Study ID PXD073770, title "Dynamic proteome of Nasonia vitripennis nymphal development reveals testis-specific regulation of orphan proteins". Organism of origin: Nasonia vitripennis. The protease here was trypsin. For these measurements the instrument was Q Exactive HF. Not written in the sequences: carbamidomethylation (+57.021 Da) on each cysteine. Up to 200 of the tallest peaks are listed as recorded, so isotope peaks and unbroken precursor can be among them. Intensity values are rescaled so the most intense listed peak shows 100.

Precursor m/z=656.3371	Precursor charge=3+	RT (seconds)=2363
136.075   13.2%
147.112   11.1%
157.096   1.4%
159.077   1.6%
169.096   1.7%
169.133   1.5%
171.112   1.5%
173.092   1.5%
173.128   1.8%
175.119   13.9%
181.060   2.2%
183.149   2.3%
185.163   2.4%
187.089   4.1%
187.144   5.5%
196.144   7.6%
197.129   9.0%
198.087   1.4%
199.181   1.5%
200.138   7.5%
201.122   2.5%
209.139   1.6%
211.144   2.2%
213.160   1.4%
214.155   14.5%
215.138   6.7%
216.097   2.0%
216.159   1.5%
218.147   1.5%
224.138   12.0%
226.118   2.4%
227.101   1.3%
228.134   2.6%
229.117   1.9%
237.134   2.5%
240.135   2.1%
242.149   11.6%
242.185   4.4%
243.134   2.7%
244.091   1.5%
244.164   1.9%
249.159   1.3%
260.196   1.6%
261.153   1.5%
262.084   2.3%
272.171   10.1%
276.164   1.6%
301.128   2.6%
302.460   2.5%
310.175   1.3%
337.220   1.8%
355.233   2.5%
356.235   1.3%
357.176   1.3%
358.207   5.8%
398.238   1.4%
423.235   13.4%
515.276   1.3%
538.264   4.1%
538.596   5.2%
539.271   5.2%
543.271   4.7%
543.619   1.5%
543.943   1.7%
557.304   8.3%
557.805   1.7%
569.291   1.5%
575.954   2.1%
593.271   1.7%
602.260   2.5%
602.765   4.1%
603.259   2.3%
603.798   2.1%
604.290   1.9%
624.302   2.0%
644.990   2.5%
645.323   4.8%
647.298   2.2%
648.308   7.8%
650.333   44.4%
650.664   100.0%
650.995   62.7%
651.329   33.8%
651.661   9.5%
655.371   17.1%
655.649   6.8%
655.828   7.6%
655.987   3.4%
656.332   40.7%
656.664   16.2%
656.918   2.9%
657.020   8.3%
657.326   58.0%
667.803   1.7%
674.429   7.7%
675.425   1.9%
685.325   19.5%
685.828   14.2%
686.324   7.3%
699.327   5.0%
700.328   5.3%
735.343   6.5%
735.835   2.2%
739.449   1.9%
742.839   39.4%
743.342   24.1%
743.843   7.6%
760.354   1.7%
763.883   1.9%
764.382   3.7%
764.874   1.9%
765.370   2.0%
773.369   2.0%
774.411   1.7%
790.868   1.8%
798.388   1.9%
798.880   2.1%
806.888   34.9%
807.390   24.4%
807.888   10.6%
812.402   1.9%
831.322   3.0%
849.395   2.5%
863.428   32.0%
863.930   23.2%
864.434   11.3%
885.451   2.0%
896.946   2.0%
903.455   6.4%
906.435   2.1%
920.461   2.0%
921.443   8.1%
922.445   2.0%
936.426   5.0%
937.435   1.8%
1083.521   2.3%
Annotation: 175.119 is y1, 276.164 is y2, 423.235 is y3, 538.264 is y4, 921.443 is y8, 539.271 is y9^2+, 603.798 is y10^2+, 685.325 is y11^2+, 742.839 is y12^2+, 806.888 is y13^2+, 863.428 is y14^2+, 575.954 is y14^3+, 242.149 is b2, 355.233 is b3, 896.946 is b15^2+, 224.138 is b2-H2O, 337.220 is b3-H2O, 515.276 is b8-NH3^2+, 763.883 is b13-H2O^2+, 764.382 is b13-NH3^2+, 214.155 is a2, 650.333 is p-H2O^3+, 650.664 is p-NH3^3+, 656.332 is p^3+, 198.087 is SQ-H2O internal, 216.097 is SQ internal, 242.185 is IK internal, 136.075 is imm Y, 356.235 is b3 isotope, 650.995 is p-NH3^3+ isotope, 651.329 is p-NH3^3+ 2nd isotope, 651.661 is p-NH3^3+ 3rd isotope, 656.664 is p^3+ isotope, 685.828 is y11^2+ isotope, 686.324 is y11^2+ 2nd isotope, 743.342 is y12^2+ isotope, 743.843 is y12^2+ 2nd isotope, 807.390 is y13^2+ isotope, 807.888 is y13^2+ 2nd isotope, 863.930 is y14^2+ isotope, 864.434 is y14^2+ 2nd isotope, 922.445 is y8 isotope
Ranking:
1) QLIKDYERPSQADFTR (99%)
Calculated monoisotopic mass: 1965.9908 Da
Precursor mass error: -0.7 ppm
Cleavages seen: 11 of 15
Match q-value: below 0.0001
Stretches of unproven order: Q1-L2, P9-A12